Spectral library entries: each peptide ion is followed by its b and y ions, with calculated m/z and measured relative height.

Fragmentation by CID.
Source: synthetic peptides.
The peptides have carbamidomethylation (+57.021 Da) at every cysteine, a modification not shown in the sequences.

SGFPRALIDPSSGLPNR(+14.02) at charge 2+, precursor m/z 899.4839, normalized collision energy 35
545.283 1 b5
744.400 1 y7
753.923 2 y14 2+
827.457 2 y15 2+
841.453 100 y8
842.488 20 b8
855.968 2 y16 2+
956.480 2 y9
957.515 99 b9
1069.564 1 y10
1182.648 1 y11
1253.685 2 y12
1398.738 4 b14
1609.833 1 b16

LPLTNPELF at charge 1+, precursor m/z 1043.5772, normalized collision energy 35
324.228 2 b3
408.213 3 y3
425.276 5 b4
505.266 18 y4
539.319 30 b5
619.309 8 y5
636.372 2 b6
720.356 8 y6
765.414 29 b7
833.440 7 y7
878.498 100 b8
930.493 8 y8

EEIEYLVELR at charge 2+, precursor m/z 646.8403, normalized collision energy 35
259.092 6 b2
288.203 21 y2
372.177 4 b3
417.246 77 y3
501.219 8 b4
516.314 100 y4
517.798 12 y8 2+
582.319 4 y9 2+
629.398 83 y5
664.282 6 b5
777.367 13 b6
792.461 52 y6
876.435 15 b7
921.504 27 y7
1005.478 6 b8
1034.588 19 y8
1118.562 6 b9

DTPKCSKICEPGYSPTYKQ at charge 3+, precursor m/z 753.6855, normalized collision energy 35
275.171 10 y2
318.671 4 y5 2+
362.187 2 y6 2+
438.235 10 y3
472.230 2 y8 2+
520.756 54 y9 2+
539.282 6 y4
585.277 6 y10 2+
602.260 12 b5
610.276 23 b10 2+
636.335 44 y5
658.802 6 b11 2+
665.293 8 y11 2+
687.313 10 b12 2+
689.292 12 b6
721.835 44 y12 2+
723.367 44 y6
768.845 6 b13 2+
785.882 8 y13 2+
812.361 15 b14 2+
817.387 8 b7
829.398 15 y14 2+
860.887 4 b15 2+
886.430 10 y7
909.413 48 y15 2+
911.411 23 b16 2+
930.471 31 b8
943.452 15 y8
973.461 13 y16 2+
992.943 67 b17 2+
1021.987 60 y17 2+
1040.505 98 y9
1056.990 100 b18 2+
1072.511 6 y18 2+
1090.502 4 b9
1169.547 8 y10
1219.545 13 b10
1329.578 12 y11

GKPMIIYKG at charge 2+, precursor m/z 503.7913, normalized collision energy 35
186.124 17 b2
204.134 1 y2
367.198 4 y3
402.228 2 b7 2+
411.233 24 y7 2+
414.217 3 b4
466.275 9 b8 2+
475.281 7 y8 2+
480.282 7 y4
527.301 5 b5
593.366 6 y5
640.385 7 b6
724.406 3 y6
803.448 9 b7
821.459 100 y7

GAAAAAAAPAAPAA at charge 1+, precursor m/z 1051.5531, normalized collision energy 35
413.214 2 b6
484.251 6 b7
497.272 27 y6
555.289 20 b8
568.309 7 y7
639.346 1 y8
652.341 11 b9
723.378 31 b10
794.416 100 b11
891.468 2 b12
962.505 7 b13

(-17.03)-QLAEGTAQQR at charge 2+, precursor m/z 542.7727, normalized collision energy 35
175.119 24 y1
225.123 2 b2
296.160 14 b3
302.164 2 y5 2+
303.178 39 y2
395.196 64 y7 2+
425.203 47 b4
430.715 34 y8 2+
431.236 50 y3
482.225 24 b5
487.257 4 y9 2+
502.273 49 y4
583.272 36 b6
603.321 15 y5
654.309 15 b7
660.342 100 y6
782.368 15 b8
789.385 6 y7
910.427 21 b9

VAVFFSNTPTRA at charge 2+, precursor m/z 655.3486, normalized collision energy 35
246.156 3 y2
270.181 16 b3
347.204 4 y3
373.693 2 y7 2+
417.250 15 b4
444.257 100 y4
447.227 2 y8 2+
520.762 14 y9 2+
545.304 31 y5
564.318 32 b5
570.296 42 y10 2+
605.814 5 y11 2+
610.825 95 b11 2+
659.347 1 y6
746.379 71 y7
765.393 13 b7
866.441 35 b8
893.448 69 y8
963.493 2 b9
1040.516 58 y9
1064.541 6 b10
1139.584 13 y10

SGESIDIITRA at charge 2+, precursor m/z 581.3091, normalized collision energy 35
246.156 6 y2
274.103 5 b3
347.204 16 y3
361.135 2 b4
460.288 25 y4
474.219 13 b5
509.282 7 y9 2+
536.785 100 b10 2+
537.793 7 y10 2+
573.372 11 y5
589.246 4 b6
688.399 49 y6
702.330 10 b7
801.483 8 y7
815.415 9 b8
888.515 12 y8
916.462 7 b9

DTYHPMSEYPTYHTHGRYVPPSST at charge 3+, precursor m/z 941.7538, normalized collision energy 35
391.182 2 y4
488.235 42 y5
517.204 12 b4
745.297 2 b6
811.833 6 b13 2+
850.413 3 y15 2+
862.357 4 b14 2+
906.468 1 y8
930.886 2 b15 2+
931.945 2 y16 2+
959.397 2 b16 2+
961.372 3 b8
963.489 5 y9
996.466 1 y17 2+
1039.982 4 y18 2+
1100.548 6 y10
1105.502 6 y19 2+
1118.979 8 b18 2+
1124.435 4 b9
1154.029 82 y20 2+
1168.513 100 b19 2+
1201.596 4 y11
1217.039 4 b20 2+
1222.558 3 y21 2+
1304.090 1 y22 2+
1338.655 2 y12
1485.599 2 b12

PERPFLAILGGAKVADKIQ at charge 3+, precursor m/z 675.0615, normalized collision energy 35
227.103 2 b2
260.160 6 y2
370.708 2 b6 2+
383.204 3 b3
388.255 4 y3
401.245 4 y7 2+
406.227 11 b7 2+
436.764 1 y8 2+
462.769 15 b8 2+
465.274 2 y9 2+
493.785 7 y10 2+
503.282 5 y4
519.311 9 b9 2+
547.821 3 b10 2+
550.327 7 y11 2+
574.320 13 y5
576.332 6 b11 2+
606.869 4 y12 2+
611.851 10 b12 2+
627.325 9 b5
642.388 8 y13 2+
698.930 2 y14 2+
725.432 20 b14 2+
740.409 4 b6
760.951 12 b15 2+
772.464 2 y15 2+
801.483 8 y7
811.446 16 b7
818.464 45 b16 2+
820.990 5 y16 2+
872.520 3 y8
882.512 58 b17 2+
899.041 1 y17 2+
924.530 18 b8
929.541 20 y9
939.054 100 b18 2+
963.562 2 y18 2+
986.563 12 y10
1037.614 8 b9
1094.636 4 b10
1099.647 3 y11
1151.657 3 b11
1222.694 7 b12